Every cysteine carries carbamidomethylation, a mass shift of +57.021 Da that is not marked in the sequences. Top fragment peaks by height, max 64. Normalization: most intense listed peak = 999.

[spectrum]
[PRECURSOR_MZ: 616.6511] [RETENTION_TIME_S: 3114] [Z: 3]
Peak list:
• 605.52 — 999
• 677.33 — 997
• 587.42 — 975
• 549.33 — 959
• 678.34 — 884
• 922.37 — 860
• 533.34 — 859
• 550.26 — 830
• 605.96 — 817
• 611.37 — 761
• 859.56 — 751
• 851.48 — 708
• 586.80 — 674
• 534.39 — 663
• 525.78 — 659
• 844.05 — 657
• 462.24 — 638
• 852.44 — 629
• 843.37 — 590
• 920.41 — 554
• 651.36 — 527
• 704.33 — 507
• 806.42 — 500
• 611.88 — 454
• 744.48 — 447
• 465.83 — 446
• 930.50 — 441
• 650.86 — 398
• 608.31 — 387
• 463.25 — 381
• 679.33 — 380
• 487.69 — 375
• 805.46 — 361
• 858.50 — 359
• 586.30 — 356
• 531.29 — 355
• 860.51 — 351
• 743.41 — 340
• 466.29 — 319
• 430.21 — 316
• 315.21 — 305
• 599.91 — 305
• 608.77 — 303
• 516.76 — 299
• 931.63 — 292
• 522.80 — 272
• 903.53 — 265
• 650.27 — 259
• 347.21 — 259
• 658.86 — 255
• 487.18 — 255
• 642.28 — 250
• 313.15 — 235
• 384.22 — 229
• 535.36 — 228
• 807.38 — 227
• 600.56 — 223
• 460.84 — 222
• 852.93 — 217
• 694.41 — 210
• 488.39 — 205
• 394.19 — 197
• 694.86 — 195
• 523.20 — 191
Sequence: KGLYAPIDANQQSDTVK
How sure: 99%
Lower-ranked matches: none found
Theoretical neutral mass: 1846.9425 Da; Protein match: Adenylate kinase active site lid domain-containing protein (AB1Y20_012175, A0AB34IQF8); Residues: 204-220
Marked peaks: 347.21 (y3) | 430.21 (b8^2) | 462.24 (y4 or b4) | 533.34 (b5) | 549.33 (y5) | 586.80 (b11^2) | 650.27 (b12^2) | 677.33 (y6) | 743.41 (b7) | 805.46 (y7) | 851.48 (b16^2) | 858.50 (b8)

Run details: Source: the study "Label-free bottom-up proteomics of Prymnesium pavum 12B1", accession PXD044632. The sample was taken from Prymnesium parvum. Sample conditions: strain: 12B1; material: lyophilized cell pellet; extract: tryptic peptides (urea/SDS lysate). Proteolysis: trypsin. Recorded with CID fragmentation (instrument: Orbitrap Fusion). Fragment m/z values are accurate only to about 0.5.